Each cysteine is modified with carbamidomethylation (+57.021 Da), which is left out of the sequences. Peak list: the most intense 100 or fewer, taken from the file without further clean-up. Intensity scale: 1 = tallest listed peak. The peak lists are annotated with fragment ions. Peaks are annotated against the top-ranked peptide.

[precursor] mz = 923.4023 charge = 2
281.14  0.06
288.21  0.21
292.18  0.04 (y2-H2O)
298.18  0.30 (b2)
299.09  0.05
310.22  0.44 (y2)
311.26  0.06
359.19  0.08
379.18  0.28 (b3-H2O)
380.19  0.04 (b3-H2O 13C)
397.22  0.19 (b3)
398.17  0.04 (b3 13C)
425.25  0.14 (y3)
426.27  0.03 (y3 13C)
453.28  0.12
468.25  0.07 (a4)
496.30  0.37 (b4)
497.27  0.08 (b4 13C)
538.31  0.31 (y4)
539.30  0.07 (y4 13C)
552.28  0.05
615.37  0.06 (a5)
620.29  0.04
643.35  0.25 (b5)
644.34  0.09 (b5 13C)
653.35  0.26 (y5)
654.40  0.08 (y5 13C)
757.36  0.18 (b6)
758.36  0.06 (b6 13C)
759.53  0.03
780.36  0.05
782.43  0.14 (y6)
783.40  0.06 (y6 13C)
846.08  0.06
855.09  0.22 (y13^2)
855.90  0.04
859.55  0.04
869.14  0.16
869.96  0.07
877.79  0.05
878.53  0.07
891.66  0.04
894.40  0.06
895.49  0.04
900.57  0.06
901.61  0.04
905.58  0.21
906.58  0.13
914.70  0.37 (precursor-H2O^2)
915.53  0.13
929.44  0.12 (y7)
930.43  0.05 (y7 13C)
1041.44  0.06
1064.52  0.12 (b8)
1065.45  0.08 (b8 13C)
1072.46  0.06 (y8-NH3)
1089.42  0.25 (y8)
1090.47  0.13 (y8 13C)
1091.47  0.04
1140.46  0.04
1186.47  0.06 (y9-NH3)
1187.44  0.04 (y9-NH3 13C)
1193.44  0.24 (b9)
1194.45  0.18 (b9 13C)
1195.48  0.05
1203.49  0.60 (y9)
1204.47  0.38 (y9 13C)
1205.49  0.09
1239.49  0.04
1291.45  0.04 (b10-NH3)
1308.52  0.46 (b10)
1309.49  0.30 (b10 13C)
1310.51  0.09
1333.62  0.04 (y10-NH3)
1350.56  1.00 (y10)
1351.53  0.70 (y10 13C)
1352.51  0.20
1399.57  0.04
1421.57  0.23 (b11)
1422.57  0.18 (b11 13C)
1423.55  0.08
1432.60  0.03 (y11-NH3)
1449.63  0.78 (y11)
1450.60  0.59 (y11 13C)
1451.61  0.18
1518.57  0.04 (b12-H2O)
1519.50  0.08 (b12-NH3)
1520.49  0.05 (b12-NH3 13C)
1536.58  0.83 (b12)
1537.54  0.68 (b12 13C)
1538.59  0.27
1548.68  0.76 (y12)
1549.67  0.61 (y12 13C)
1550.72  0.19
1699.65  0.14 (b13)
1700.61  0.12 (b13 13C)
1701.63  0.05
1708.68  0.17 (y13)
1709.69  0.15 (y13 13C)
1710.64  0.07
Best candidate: HCVVFNCFEDLDYK
Assignment confidence: 99%
Alternative assignments: none found
Chemical formula: C82H116N20O25S2; Calculated mass: 1844.7862 Da; Intensity explained: 81%; Bond coverage: 13 of 13; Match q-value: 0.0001; Neutral mass: 1844.790 Da; Stretches of unproven order: none

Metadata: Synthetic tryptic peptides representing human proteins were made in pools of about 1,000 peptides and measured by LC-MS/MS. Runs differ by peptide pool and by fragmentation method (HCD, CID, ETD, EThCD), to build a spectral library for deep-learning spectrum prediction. Sample details: run type: standard; material: synthetic tryptic peptide pool. Peptides were fragmented with CID and the spectra were recorded on Orbitrap Fusion ETD. Fragment m/z values are accurate only to about 0.5. No biological sample was used; the peptides were synthesised.